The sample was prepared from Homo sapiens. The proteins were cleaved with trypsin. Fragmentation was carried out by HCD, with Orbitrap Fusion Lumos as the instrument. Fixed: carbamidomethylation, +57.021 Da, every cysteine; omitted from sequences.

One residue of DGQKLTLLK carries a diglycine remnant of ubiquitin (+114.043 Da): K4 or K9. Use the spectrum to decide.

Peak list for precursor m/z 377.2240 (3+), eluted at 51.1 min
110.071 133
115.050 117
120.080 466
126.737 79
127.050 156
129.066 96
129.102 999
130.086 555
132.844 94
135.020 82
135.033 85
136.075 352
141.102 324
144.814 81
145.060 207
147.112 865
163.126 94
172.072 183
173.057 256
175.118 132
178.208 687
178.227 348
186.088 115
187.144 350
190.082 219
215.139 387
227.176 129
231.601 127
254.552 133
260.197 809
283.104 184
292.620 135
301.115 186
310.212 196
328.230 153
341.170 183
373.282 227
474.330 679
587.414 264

Judged by y(1) at 147.112, y(2) at 260.197 and y(4) at 474.330, the fit is to K4 and not to K9. Site assignment: K4 (DGQK[+114.0429]LTLLK).

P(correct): 99%
Fragment assignments: 129.10 -> y(1)-H2O; 147.11 -> y(1); 260.20 -> y(2); 474.33 -> y(4); 130.09 -> y(1)-NH3; 215.14 -> internal LT; 187.14 -> y(3)^2+; 587.41 -> y(5); 173.06 -> b(2); 373.28 -> y(3); 145.06 -> a(2); 301.12 -> b(3); 283.10 -> b(3)-H2O; 227.18 -> internal LL; 186.09 -> internal GQ